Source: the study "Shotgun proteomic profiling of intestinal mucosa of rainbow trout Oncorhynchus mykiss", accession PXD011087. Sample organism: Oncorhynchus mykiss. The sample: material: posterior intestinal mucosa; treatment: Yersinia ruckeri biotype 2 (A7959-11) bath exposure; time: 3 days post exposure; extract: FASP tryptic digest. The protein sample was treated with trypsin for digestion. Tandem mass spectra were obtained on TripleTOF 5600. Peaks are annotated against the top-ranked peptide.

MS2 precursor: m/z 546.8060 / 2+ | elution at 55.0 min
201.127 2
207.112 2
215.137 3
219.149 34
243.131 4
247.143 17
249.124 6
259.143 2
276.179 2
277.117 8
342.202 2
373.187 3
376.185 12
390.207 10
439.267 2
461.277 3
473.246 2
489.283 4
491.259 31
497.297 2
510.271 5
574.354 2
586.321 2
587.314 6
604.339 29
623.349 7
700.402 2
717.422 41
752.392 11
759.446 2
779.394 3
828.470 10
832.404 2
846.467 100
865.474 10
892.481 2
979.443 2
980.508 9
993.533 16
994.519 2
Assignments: internal LT (215.137) | a2 (219.149) | internal EL (243.131) | b2 (247.143) | internal FE-CO (249.124) | y2-NH3 (259.143) | internal FE (277.117) | b3 (376.185) | y3 (390.207) | y4-H2O (473.246) | y4 (491.259) | y5-NH3 (587.314) | y5 (604.339) | y6-NH3 (700.402) | y6 (717.422) | y7 (846.467) | y8 (993.533)
Best hit: VFELLTNTR [0.99]
Mods: none; Formula: C49H81N13O15; Precursor error: -0.1 ppm; Intensity explained: 78%; Bond coverage: 6 of 8; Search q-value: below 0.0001; Measured neutral mass: 1091.597 Da; Residues whose order the peaks leave open: N7-R9